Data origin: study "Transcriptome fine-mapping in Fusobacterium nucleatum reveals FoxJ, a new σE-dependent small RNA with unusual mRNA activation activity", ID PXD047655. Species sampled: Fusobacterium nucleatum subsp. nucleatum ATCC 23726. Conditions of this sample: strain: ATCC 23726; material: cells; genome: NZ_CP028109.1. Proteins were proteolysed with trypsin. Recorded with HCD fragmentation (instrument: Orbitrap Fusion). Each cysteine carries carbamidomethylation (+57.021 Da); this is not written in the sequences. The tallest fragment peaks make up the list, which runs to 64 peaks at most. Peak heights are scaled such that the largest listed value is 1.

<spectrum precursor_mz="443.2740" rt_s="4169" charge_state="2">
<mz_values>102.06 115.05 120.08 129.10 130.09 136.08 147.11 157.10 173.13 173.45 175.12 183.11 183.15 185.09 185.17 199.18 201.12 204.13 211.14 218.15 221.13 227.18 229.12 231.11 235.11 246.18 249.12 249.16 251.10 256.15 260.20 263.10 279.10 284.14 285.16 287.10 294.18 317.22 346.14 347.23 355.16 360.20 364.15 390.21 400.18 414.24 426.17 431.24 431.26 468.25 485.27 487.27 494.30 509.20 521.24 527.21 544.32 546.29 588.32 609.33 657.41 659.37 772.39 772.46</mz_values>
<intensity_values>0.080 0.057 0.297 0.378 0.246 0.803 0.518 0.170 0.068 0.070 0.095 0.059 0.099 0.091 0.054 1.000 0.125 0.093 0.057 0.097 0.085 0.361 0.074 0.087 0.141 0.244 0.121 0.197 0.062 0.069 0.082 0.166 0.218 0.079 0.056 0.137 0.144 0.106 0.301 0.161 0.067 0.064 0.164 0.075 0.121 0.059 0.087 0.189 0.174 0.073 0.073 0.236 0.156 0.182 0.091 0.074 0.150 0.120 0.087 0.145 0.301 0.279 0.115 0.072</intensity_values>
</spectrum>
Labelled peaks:
m/z 147.11: y1
m/z 260.20: y2
m/z 317.22: y3
m/z 431.26: y4
m/z 546.29: y5
m/z 659.37: y6
m/z 772.46: y7
m/z 227.18: b2
m/z 129.10: y1-18
m/z 130.09: y1-17
m/z 414.24: y4-17
m/z 609.33: b6-17
m/z 199.18: a2
m/z 285.16: internal-NGL
m/z 287.10: internal-DNG
m/z 400.18: internal-LDNG
Peptide: LLLDNGLK
Posterior probability: 90%
Alternative assignments: LLLDNGIK, 5%
Molecular formula: C40H72N10O12
Calculated mass: 884.5331 Da
Intensity explained: 37%
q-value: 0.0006
Order not fixed by the main ion series: none